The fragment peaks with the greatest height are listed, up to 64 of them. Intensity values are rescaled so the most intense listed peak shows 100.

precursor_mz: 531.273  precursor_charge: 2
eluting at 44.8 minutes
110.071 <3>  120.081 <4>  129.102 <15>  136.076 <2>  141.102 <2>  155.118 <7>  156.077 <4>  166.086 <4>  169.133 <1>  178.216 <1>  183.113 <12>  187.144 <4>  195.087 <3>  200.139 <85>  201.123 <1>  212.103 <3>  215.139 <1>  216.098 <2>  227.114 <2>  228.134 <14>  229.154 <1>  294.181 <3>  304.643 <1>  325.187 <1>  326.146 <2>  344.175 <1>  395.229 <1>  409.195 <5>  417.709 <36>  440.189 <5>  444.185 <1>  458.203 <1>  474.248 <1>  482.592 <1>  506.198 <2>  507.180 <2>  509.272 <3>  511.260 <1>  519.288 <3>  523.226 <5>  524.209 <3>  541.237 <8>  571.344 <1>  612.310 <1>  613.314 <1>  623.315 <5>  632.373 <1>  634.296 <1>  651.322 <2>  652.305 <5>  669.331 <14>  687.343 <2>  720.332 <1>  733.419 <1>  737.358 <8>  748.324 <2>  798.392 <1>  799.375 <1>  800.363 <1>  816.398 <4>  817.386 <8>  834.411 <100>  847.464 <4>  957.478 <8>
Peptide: NLPNNNTKF
Confidence in the match: confident
Next best: nothing close
Formula: C46H72N14O15
Theoretical neutral mass: 1060.5302 Da
Share of listed intensity explained: 74%
Backbone bonds with an ion: 8 of 8
Taxon: Homo sapiens
Order not fixed by the main ion series: none
Matched peaks:
834.41 → y7
200.14 → a2
417.71 → y7²⁺
669.33 → int PNNNTK
228.13 → b2
817.39 → y7-NH3
737.36 → y6
541.24 → int PNNNT
440.19 → int PNNN
623.32 → y5
409.20 → y7-NH3²⁺
166.09 → y1
816.40 → y7-H2O
120.08 → immonium F
212.10 → int PN
509.27 → y4
294.18 → y2
326.15 → int PNN
216.10 → int NT
395.23 → y3
325.19 → b3
474.25 → y8²⁺
720.33 → y6-NH3
444.19 → int NNNT

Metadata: The sample derives from Homo sapiens. Sample details: extract: HLA-I bound peptides (immunoprecipitation). The samples were not digested with a protease. MS/MS on Orbitrap Fusion Lumos, fragmentation by HCD.